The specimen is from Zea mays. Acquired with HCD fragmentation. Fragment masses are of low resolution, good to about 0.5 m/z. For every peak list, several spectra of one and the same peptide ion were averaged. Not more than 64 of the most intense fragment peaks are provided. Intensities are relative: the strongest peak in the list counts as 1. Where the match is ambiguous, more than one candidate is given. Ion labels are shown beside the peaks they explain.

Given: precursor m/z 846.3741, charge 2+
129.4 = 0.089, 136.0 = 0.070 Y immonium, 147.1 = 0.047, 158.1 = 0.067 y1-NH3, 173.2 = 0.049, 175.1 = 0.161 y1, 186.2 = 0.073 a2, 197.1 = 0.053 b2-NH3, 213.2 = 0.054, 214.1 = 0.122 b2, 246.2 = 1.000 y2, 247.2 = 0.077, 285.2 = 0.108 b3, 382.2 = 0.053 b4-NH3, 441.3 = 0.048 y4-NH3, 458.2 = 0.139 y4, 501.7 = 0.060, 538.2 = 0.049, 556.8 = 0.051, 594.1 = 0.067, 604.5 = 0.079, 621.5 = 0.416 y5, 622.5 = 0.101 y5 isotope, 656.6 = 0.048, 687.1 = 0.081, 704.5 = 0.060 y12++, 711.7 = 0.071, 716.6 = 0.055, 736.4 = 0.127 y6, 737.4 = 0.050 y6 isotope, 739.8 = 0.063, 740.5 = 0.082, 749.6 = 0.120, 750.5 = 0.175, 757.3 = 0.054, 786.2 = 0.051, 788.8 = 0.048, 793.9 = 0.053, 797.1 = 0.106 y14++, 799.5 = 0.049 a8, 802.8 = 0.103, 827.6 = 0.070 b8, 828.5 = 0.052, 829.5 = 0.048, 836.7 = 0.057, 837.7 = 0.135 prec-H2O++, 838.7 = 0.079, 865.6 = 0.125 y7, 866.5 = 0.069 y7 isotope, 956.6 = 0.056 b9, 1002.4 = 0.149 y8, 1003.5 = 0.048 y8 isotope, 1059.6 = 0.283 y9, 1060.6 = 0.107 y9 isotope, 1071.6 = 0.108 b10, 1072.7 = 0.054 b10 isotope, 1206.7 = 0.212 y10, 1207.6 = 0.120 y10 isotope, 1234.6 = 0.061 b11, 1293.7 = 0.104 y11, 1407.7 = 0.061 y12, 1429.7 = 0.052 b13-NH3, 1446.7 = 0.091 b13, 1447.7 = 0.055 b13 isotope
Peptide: VNANSFGHEDYPDAR
ID confidence: 99%
Alternative assignments: none
Elemental formula: C72H102N22O26
Matched intensity: 72%
Order not fixed by the main ion series: P12-D13